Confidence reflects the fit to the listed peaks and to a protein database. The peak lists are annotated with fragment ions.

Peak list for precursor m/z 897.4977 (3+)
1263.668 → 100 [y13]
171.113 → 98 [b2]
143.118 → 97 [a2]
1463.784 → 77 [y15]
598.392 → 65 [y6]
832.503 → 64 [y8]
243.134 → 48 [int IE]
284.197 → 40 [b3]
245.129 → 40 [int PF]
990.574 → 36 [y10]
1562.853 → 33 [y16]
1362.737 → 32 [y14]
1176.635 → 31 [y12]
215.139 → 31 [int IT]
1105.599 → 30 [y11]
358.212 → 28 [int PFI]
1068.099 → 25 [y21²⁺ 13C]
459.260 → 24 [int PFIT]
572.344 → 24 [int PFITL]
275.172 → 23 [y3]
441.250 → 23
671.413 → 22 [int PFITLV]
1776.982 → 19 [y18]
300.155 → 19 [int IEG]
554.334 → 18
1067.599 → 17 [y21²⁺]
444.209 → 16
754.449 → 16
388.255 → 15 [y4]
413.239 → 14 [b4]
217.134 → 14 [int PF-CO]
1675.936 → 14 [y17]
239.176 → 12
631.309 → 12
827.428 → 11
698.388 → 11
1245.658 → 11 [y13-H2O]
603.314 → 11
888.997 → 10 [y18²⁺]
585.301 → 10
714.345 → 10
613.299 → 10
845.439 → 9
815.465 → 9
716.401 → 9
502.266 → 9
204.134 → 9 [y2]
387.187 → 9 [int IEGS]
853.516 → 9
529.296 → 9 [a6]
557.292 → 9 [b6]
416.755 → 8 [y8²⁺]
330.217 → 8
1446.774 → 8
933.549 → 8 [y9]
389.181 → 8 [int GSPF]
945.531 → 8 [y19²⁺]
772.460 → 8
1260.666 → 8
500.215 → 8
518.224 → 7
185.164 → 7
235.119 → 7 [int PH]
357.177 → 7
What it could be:
1. AVIEGSPFITLVTVSADGTPHPIIAGK	firm
PTMs: none; Chemical formula: C123H200N30O37; Calculated monoisotopic mass: 2689.4691 Da; Share of listed intensity explained: 82%; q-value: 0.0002; Neutral mass: 2689.471 Da

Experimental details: Protease for the digest: trypsin. Acquisition: HCD on Orbitrap Exploris 480.